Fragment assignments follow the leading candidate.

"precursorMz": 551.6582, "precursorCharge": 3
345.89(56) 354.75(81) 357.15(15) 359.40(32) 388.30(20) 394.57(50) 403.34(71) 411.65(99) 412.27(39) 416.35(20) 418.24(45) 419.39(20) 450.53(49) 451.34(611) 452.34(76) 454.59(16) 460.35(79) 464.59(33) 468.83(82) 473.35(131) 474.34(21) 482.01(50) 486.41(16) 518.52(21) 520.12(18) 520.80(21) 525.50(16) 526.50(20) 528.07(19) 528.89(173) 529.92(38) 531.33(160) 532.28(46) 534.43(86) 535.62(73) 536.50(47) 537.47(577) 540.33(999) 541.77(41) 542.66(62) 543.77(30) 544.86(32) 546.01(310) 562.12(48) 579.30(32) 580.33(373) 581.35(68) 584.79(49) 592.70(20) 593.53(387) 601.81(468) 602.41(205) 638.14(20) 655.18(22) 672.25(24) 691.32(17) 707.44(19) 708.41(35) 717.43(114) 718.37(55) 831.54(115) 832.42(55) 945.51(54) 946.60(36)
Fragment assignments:
354.75	y3^2
411.65	y4^2
418.24	b1
451.34	y1
452.34	y1+i
468.83	y5^2
473.35	b5^2
531.33	b2
532.28	b2+i
537.47	b6^2
546.01	precursor-H2O^3
580.33	y2
581.35	y2+i
601.81	b7^2
708.41	y3
717.43	b3
718.37	b3+i
831.54	b4
832.42	b4+i
945.51	b5
946.60	b5+i
Best hit: (tmtpro)-LLWNNQEK(tmtpro) [secure, 99%]
Backbone bonds with an ion: 7 of 7
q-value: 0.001
Species: Homo sapiens
Residues whose order the peaks leave open: none

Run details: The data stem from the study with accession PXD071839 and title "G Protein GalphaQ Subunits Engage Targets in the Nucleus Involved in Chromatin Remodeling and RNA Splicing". Sampled organism(s): Homo sapiens. The sample: strain: HEK293A; material: cells; extract: streptavidin pulldown of biotinylated proteins; multiplexed conditions: Galphaq(Q209L)-TurboID, Galphaq(wild type)-TurboID, TurboID-CaaX control. Digestion protease: trypsin. The measurements used Orbitrap Fusion as the mass spectrometer and CID for fragmentation. Fragment masses are of low resolution, good to about 0.5 m/z.